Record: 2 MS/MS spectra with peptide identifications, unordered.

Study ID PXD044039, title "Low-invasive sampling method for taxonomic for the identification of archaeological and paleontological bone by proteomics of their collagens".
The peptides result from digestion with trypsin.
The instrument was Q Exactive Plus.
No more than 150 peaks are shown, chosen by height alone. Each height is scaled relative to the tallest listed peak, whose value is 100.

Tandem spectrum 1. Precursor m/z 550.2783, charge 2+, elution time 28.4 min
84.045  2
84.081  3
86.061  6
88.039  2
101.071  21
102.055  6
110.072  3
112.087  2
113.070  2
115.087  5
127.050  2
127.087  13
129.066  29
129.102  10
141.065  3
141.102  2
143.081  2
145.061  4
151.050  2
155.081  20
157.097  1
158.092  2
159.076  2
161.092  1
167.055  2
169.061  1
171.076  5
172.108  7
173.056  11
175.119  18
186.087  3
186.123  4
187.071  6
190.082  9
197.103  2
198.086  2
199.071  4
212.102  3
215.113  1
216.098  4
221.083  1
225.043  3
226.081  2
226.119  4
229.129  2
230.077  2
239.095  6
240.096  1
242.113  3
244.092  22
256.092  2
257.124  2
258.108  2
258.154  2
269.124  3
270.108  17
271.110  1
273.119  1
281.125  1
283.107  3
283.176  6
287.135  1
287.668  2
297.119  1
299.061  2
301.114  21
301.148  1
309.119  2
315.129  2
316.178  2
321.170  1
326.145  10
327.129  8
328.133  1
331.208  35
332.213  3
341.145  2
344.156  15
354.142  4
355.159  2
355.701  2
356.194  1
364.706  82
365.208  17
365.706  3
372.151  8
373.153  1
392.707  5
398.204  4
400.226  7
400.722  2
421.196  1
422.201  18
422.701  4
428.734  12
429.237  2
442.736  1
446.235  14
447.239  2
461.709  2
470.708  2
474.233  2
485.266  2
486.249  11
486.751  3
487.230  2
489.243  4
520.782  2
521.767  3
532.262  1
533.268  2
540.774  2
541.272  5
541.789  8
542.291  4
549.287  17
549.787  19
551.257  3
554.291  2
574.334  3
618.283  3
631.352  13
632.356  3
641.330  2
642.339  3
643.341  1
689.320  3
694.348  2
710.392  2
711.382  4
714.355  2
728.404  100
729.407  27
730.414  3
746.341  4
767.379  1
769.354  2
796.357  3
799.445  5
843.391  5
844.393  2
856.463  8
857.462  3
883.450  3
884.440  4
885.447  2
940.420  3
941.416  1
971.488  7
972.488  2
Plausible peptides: {"GADGAPGKDGVR": "firm, 99%"}
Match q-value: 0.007
Order taken from the database: G10-V11
Peaks accounted for: 84.081 Imm-K-NH3, 88.039 Imm-D, 101.071 a2, 112.087 Imm-R-NH3, 127.087 int. PG-CO, 129.066 b2, 129.102 int. GV-CO, 145.061 int. DG-CO, 155.081 int. PG, 157.097 int. GV, 158.092 y1-NH3, 159.076 int. AD-CO, 173.056 int. DG, 175.119 y1, 186.123 int. GK, 187.071 int. AD, 216.098 a3, 226.081 b3-H2O, 226.119 int. GAP, 244.092 b3, 273.119 a4, 283.107 b4-H2O, 283.176 int. PGK, 301.114 b4, 301.148 int. GKD, 315.129 int. ADGA, 316.178 y6^2, 331.208 y3, 332.213 y3 isotope, 341.145 int. DGAP, 344.156 a5, 354.142 b5-H2O, 355.701 y7-H2O^2, 356.194 y7-NH3^2, 364.706 y7^2, 365.208 y7^2 isotope, 365.706 y7^2 2nd isotope, 372.151 b5, 373.153 b5 isotope, 398.204 int. PGKD, 400.226 y8^2, 428.734 y9^2, 429.237 y9^2 isotope, 446.235 y4, 447.239 y4 isotope, 486.249 y10^2, 486.751 y10^2 isotope, 521.767 y11^2, 541.272 precursor-H2O^2, 554.291 int. PGKDGV, 574.334 y5, 631.352 y6, 632.356 y6 isotope, 710.392 y7-H2O, 711.382 y7-NH3, 728.404 y7, 729.407 y7 isotope, 730.414 y7 2nd isotope, 769.354 b9, 799.445 y8, 856.463 y9, 857.462 y9 isotope, 971.488 y10, 972.488 y10 isotope

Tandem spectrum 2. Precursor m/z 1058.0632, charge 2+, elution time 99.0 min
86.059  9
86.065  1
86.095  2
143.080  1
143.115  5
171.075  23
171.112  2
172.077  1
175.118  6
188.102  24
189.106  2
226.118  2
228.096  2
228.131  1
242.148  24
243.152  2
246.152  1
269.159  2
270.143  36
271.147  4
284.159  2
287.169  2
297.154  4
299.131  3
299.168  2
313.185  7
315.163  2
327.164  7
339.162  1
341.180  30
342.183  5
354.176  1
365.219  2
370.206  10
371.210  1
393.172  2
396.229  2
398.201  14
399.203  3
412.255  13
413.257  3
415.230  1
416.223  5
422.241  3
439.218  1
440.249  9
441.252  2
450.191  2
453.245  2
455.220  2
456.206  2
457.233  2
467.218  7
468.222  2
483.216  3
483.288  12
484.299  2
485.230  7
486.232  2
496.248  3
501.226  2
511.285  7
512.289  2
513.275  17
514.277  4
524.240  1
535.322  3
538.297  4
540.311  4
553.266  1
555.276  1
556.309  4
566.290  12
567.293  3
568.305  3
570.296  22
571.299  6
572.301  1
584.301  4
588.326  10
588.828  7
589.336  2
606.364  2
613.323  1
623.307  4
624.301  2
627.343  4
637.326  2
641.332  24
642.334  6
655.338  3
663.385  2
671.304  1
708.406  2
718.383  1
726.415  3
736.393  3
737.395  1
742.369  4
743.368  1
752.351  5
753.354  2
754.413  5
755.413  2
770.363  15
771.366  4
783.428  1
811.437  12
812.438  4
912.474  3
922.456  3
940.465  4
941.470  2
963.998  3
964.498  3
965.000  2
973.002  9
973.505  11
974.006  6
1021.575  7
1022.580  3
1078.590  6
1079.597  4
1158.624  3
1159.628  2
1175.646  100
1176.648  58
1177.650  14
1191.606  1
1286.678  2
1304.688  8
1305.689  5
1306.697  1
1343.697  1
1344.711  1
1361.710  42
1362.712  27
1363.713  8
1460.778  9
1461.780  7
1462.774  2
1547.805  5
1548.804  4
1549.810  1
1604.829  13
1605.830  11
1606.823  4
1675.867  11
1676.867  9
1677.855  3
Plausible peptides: {"GLPGVSGSVGEPGPLGISGPPGAR": "firm, 99%"}
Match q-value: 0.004
Order taken from the database: G1-L2, P3-S6, S18-G22
Peaks accounted for: 86.095 Imm-L/I, 143.115 a2, 171.112 b2, 175.118 y1, 226.118 int. PGA, 246.152 y2, 315.163 int. GISG, 339.162 int. SGPP, 341.180 int. PGVS, 342.183 int. PGVS isotope, 365.219 int. PGPL, 398.201 int. PGVSG, 399.203 int. PGVSG isotope, 483.288 a6, 485.230 int. PGVSGS, 486.232 int. PGVSGS isotope, 511.285 b6, 512.289 b6 isotope, 535.322 int. PGPLGI, 540.311 a7, 568.305 b7, 588.326 y13^2, 588.828 y13^2 isotope, 624.301 y7-NH3, 627.343 a8, 637.326 b8-H2O, 641.332 y7, 642.334 y7 isotope, 655.338 b8, 726.415 a9, 736.393 b9-H2O, 737.395 b9-H2O isotope, 754.413 b9, 755.413 b9 isotope, 783.428 a10, 811.437 b10, 812.438 b10 isotope, 912.474 a11, 922.456 b11-H2O, 940.465 b11, 941.470 b11 isotope, 963.998 y22-H2O^2, 964.498 y22-H2O^2 isotope, 965.000 y22-H2O^2 2nd isotope, 973.002 y22^2, 973.505 y22^2 isotope, 974.006 y22^2 2nd isotope, 1021.575 y11, 1022.580 y11 isotope, 1078.590 y12, 1079.597 y12 isotope, 1158.624 y13-NH3, 1159.628 y13-NH3 isotope, 1175.646 y13, 1176.648 y13 isotope, 1177.650 y13 2nd isotope, 1191.606 b14, 1286.678 b15-H2O, 1304.688 b15, 1305.689 b15 isotope, 1306.697 b15 2nd isotope, 1343.697 b16-H2O, 1344.711 b16-H2O isotope, 1361.710 b16, 1362.712 b16 isotope, 1363.713 b16 2nd isotope, 1460.778 y16, 1461.780 y16 isotope, 1462.774 y16 2nd isotope, 1547.805 y17, 1548.804 y17 isotope, 1549.810 y17 2nd isotope, 1604.829 y18, 1605.830 y18 isotope, 1606.823 y18 2nd isotope